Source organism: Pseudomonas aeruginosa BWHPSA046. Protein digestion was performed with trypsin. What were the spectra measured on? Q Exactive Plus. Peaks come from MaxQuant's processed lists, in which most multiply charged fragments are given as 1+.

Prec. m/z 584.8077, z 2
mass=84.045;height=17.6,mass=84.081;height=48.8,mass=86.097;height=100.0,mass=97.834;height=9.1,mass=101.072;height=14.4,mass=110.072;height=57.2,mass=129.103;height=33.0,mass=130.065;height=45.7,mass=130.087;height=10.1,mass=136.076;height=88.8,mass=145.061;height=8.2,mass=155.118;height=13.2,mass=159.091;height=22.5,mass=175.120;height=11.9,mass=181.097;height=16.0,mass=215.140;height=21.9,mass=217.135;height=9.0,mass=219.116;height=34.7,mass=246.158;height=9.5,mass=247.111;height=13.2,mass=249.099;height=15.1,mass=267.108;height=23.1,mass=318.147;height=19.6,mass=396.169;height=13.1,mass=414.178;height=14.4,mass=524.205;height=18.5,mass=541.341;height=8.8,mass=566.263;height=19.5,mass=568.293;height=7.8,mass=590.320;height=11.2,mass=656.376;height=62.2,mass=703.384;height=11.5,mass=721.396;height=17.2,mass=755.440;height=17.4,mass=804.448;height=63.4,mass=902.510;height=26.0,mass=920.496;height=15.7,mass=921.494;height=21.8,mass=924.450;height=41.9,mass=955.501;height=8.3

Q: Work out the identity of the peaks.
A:
ion	m/z
E-H2O immonium	84.045
L/I immonium	86.097
H immonium	110.072
y1	175.120
y2	246.158
b2-H2O	249.099
b2	267.108
b3-H2O	396.169
b3	414.178
y6	656.376
y7	755.440
y8	902.510

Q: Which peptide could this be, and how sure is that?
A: EHFVPAEIAR
Reliability: confident
Also possible: -

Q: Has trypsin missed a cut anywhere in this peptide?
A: It has none.